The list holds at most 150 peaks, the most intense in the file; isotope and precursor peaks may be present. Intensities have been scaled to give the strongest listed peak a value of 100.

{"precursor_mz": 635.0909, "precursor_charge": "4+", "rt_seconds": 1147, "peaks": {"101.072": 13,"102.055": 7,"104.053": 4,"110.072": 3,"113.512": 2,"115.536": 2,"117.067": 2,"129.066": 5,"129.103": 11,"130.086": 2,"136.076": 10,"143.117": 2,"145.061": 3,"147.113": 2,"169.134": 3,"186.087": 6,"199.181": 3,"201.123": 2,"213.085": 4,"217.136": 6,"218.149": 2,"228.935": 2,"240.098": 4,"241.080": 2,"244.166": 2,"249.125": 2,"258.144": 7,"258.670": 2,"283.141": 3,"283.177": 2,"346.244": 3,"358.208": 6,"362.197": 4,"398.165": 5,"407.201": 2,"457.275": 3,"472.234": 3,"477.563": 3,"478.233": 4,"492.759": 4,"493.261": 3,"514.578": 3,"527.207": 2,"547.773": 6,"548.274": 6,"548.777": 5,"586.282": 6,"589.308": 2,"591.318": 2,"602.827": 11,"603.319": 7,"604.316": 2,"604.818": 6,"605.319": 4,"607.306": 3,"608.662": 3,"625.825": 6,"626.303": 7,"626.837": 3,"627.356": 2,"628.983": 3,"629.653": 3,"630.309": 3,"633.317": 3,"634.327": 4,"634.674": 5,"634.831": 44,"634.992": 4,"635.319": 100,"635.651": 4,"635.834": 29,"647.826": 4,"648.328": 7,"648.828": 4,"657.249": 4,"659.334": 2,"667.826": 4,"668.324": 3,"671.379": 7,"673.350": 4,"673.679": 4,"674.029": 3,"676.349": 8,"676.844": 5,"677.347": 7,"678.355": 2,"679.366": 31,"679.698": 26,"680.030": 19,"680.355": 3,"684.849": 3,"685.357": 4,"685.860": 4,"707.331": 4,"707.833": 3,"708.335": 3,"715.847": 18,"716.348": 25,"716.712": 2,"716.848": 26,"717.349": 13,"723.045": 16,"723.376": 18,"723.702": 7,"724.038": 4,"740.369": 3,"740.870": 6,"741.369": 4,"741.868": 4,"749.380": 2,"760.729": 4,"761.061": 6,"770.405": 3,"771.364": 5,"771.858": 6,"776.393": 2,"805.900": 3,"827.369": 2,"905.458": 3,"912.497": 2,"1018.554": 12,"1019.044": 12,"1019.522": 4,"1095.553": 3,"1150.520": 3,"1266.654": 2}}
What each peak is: 147.113 is y1 +K, 358.208 is y4 +GPG, 457.275 is y5 +V, 1266.654 is y13, 912.497 is y18 2+, 608.662 is y18 3+, 1018.554 is y20 2+ +PD, 679.366 is y20 3+, 723.045 is y21 3+ +M, 760.729 is y22 3+ +I, 145.061 is b2 +SG, 258.144 is b3 +I, 129.103 is y1-H2O, 130.086 is y1-NH3, 283.177 is y3-H2O, 676.349 is b13-NH3 2+, 740.369 is b14-NH3 2+, 117.067 is a2, 101.072 is imm. Q, 102.055 is imm. E, 104.053 is imm. M, 679.698 is y20 3+ iso1, 680.030 is y20 3+ iso2, 723.376 is y21 3+ iso1, 761.061 is y22 3+ iso1
Proposed peptide: SGIIMPDTAKEKPQEGEVVAVGPGK
ID confidence: fairly high, 90%
Mods: none; Calculated mass: 2536.3207 Da; Error: +5.4 ppm; Intensity explained: 25%; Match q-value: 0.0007; From protein: Co-chaperonin GroES (groES, A0A8S0XB40); Protein positions: 23-47; Protein's organism: Acididesulfobacillus acetoxydans

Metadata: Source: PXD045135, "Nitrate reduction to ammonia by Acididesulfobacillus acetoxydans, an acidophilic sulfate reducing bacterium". The sample material stems from Acididesulfobacillus acetoxydans. The protease used was trypsin. Acquired on Orbitrap Exploris 480 with HCD.